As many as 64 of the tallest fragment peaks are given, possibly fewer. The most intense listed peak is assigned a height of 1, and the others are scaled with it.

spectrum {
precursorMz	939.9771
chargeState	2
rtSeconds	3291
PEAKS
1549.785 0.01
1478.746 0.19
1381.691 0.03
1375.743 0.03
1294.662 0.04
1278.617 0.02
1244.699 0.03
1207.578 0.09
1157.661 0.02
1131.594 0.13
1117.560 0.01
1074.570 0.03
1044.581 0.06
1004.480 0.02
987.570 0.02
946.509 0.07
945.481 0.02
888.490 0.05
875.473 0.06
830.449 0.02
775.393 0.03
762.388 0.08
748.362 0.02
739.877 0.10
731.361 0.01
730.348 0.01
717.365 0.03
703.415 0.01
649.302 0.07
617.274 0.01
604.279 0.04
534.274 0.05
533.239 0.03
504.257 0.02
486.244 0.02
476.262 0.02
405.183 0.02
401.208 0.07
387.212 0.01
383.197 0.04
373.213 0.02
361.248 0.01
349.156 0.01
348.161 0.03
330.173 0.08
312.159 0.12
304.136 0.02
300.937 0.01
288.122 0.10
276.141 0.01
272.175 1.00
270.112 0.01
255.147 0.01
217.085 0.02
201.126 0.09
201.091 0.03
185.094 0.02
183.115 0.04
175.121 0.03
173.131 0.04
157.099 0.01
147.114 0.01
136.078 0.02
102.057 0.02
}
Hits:
1. LSEAPSYGQAIIDFDPR	secure, 99%
Chemical formula: C84H127N21O28
Monoisotopic mass: 1877.9159 Da
Precursor error: +12.6 ppm
Explained intensity: 82%
Backbone bonds with an ion: 14 of 16
Precursor neutral mass: 1877.940 Da
Order not shown by the fragments: L1-S2, F14-D15
Peaks accounted for: {"y1": 175.121, "y2": 272.175, "y4": 534.274, "y5": 649.302, "y6": 762.388, "y7": 875.473, "y8": 946.509, "y9": 1074.570, "y10": 1131.594, "y11": 1294.662, "y12": 1381.691, "y13": 1478.746, "y13 2+": 739.877, "y14": 1549.785, "y14 2+": 775.393, "b2": 201.126, "b3": 330.173, "b4": 401.208, "b7": 748.362, "b10": 1004.480, "b11": 1117.560, "y2-NH3": 255.147, "y13-NH3 2+": 731.361, "b2-H2O": 183.115, "b3-H2O": 312.159, "b4-H2O": 383.197, "b7-H2O": 730.348, "a2": 173.131, "a4": 373.213, "internal-PS-CO": 157.099, "internal-PS": 185.094, "internal-EA": 201.091, "internal-SE": 217.085, "internal-SEA-H2O": 270.112, "internal-SEA": 288.122, "internal-YGQ": 349.156, "internal-PSYGQ": 533.239, "internal-PSYGQA": 604.279, "imm. E": 102.057, "imm. Y": 136.078}
Probably mixed in: SIM(+15.99)GVMSLGVGQGADVTIK [z=2] - y1 147.114, b3 348.161, y3 361.248, b4 405.183, b5 504.257, y9 888.490, y11 1044.581, y12 1157.661, y13 1244.699, y14 1375.743

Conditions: Sample conditions: material: bacterial cells; medium: meat simulation medium; time: exponential growth phase. For digestion, trypsin was used. Acquired on Q Exactive HF-X with HCD.